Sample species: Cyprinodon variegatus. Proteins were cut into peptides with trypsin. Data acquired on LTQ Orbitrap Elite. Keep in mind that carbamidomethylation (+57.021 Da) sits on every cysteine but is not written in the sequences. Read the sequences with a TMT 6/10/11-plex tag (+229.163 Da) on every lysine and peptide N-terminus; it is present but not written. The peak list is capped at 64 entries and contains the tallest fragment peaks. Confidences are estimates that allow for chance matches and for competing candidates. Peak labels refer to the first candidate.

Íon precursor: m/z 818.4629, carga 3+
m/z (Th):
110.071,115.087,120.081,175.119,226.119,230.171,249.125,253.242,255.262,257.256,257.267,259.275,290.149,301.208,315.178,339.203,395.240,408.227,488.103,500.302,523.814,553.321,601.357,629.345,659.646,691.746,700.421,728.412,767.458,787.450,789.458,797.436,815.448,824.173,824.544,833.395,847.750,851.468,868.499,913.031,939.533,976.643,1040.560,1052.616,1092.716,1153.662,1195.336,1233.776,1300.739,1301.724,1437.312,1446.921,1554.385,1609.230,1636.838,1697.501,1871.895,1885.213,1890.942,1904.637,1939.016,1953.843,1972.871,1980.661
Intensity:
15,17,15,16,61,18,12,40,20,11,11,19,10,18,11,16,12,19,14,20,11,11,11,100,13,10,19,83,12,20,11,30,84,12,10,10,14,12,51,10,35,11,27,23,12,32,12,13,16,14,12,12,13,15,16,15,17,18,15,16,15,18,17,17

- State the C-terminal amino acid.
  Arginine [R].

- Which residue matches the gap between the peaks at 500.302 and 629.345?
  Observed difference: 129.043. Matching residue: glutamate (E). Residue mass: 129.043.

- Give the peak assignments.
  y1 +R: 175.119
y5: 553.321
y7 +LT: 767.458
y8 +T: 868.499
y9 +A: 939.533
y10 +I: 1052.616
y12 +FT: 1300.739
y17^2+: 913.031
b1 +A: 301.208
b3 +AQ: 500.302
b4 +E: 629.345
b5 +V: 728.412
b6 +S: 815.448
b8 +PQ: 1040.560
b9 +L: 1153.662
y8-NH3: 851.468
b6-H2O: 797.436
a5: 700.421
a6: 787.450
internal-PQ: 226.119
internal-FT: 249.125
internal-PQL: 339.203
imm. H: 110.071
imm. F: 120.081
cleaved tag: 230.171

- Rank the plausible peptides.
  AAQEVSPQLFTIATLTGHAIR (0.99)

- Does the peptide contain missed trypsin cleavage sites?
  Missed sites: 0.

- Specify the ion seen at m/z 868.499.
  m/z 868.499 corresponds to y8, i.e. the last 8 residues (TLTGHAIR), charge 1+.

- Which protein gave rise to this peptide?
  Zgc:152830 (A0A3Q2CDE8), residues 365 to 385; it is shared, with other genes numbering 1.

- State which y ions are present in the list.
  y1, y5, y7, y8, y9, y10, y12 and y17.